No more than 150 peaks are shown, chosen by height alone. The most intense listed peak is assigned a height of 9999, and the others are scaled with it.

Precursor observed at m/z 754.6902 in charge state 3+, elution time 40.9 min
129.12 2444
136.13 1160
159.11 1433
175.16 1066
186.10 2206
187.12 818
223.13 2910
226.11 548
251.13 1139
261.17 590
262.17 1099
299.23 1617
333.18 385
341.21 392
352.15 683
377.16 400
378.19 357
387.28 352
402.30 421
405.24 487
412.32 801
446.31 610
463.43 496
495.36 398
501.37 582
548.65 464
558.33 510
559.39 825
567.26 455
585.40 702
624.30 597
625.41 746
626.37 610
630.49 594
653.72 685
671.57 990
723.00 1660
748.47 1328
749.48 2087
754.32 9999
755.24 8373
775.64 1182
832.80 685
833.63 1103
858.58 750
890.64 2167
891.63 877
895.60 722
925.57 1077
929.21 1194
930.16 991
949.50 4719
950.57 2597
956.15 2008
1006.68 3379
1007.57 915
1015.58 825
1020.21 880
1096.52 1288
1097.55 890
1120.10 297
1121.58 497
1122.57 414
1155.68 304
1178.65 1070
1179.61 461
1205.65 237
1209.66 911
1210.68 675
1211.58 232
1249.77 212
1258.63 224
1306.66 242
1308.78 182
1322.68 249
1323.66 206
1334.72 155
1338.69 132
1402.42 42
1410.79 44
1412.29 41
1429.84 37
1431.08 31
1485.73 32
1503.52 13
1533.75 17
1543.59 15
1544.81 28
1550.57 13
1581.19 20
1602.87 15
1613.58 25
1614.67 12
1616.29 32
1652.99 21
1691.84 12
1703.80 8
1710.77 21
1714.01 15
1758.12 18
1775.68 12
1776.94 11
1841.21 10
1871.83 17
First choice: SYTMDDGWKYNGDVEVVKR
Posterior probability: 99%
Alternative assignments: none found
Mods: none
Calculated monoisotopic mass: 2261.0423 Da
Precursor mass error: +2.9 ppm
Intensity explained: 27%
Bonds covered: 12 of 18
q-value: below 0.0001
Protein match: LIM domain only 7 (Lmo7, A0AAQ4VMW3)
Location: 925-943
Organism: Mus musculus
Measured neutral mass: 2261.049 Da
Order not shown by the fragments: S1-Y2, G7-W8, N11-V14, V17-K18
Matched peaks: y1 (175.16); y3 (402.30); y4 (501.37); y5 (630.49); y9 (1015.58); y10 (1178.65); y11 (1306.66); y11²⁺ (653.72); y13²⁺ (775.64); y14²⁺ (832.80); y15²⁺ (890.64); y16²⁺ (956.15); y17²⁺ (1006.68); y17³⁺ (671.57); b2 (251.13); b3 (352.15); b10²⁺ (624.30); a2 (223.13); Imm-Y (136.13); Imm-W (159.11); y10 isotope (1179.61)

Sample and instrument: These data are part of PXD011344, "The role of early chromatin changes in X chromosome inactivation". Species: Mus musculus. Recorded for this sample: strain: TX1072 female embryonic stem cell line or derived clone; material: embryonic stem cell nuclear extract; extract: anti-FLAG immunoprecipitation, on-bead digest. Enzyme used for proteolysis: trypsin. The instrument was Orbitrap Fusion, and the fragmentation method was HCD. Low-resolution MS/MS; allow 0.5 m/z on fragment masses.